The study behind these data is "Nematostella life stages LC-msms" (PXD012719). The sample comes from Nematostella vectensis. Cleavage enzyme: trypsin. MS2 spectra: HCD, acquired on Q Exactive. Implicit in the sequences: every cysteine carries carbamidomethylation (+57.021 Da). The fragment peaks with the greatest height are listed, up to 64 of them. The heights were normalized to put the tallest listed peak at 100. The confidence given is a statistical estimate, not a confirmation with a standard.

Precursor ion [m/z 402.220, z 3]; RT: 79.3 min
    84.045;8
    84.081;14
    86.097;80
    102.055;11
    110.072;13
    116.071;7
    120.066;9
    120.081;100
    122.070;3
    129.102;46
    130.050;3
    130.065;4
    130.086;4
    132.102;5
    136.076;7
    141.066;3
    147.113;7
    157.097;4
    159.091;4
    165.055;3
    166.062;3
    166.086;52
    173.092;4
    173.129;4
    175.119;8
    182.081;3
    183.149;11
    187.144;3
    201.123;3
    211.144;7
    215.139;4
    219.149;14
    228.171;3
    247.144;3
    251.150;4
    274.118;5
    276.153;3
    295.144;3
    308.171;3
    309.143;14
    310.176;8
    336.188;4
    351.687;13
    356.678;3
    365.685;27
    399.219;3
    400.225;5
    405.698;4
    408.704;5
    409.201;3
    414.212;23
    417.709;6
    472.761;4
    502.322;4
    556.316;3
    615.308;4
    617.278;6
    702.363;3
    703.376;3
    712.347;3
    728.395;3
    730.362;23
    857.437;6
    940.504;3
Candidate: HVHENLPLVF (probable, 95%)
Mods: none | Calculated monoisotopic mass: 1203.6400 Da | Intensity explained: 60% | Cleavages seen: 5 of 9 | Source protein: JmjC domain-containing protein (NEMVEDRAFT_v1g248390, A7T0R8) | Protein's organism: Nematostella vectensis | Neutral mass: 1203.638 Da | Specificity: one end was not made by the enzyme | Residues the ladder does not order: H1-N5
Fragment assignments: 84.045 is Imm-E-H2O; 86.097 is Imm-L/I; 102.055 is Imm-E; 110.072 is Imm-H; 120.081 is Imm-F; 166.086 is y1; 183.149 is LP-CO internal; 211.144 is LP internal; 247.144 is y2-H2O; 309.143 is b5++; 356.678 is b6-H2O++; 365.685 is b6++; 405.698 is b7-NH3++; 414.212 is b7++; 617.278 is b5; 702.363 is a6; 712.347 is b6-H2O; 730.362 is b6; 940.504 is b8